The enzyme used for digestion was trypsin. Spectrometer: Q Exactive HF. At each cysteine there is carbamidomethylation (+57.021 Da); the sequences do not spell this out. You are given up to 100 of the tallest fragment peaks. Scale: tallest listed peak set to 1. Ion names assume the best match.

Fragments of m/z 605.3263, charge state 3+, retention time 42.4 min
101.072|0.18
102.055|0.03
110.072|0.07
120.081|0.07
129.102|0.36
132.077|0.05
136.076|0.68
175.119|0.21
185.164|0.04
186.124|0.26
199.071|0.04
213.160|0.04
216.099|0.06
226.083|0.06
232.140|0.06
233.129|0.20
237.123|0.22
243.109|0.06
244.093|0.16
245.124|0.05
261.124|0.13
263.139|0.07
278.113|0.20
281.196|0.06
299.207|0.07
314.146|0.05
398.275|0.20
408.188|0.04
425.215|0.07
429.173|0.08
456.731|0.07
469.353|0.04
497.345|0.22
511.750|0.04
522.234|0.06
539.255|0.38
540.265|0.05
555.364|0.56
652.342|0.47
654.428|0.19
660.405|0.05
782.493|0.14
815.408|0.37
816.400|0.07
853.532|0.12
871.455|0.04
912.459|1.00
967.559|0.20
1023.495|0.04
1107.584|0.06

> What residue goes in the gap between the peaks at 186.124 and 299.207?
Gap of 113.083 observed, consistent with residue mass 113.084 for leucine or isoleucine (L/I).

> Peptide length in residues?
15 residues long.

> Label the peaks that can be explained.
y1 +R	175.12
y3 +YS	425.22
y4 +N	539.26
y5 +I	652.34
y6 +Y	815.41
y7 +P	912.46
y7^2+	456.73
b2 +GK	186.12
b3 +I	299.21
b4 +V	398.28
b5 +V	497.35
b6 +Y	660.41
y2-NH3	245.12
y3-NH3	408.19
y4-NH3	522.23
y4-H2O^2+	261.12
y8-NH3	1023.50
y8-H2O^2+	511.75
b3-H2O	281.20
a5	469.35
internal IV-CO	185.16
internal IV	213.16
internal NQ	243.11
internal VY	263.14
internal YN	278.11
imm. Q	101.07
imm. Y	136.08

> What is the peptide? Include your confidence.
GKIVVYNQPYINYSR, almost certain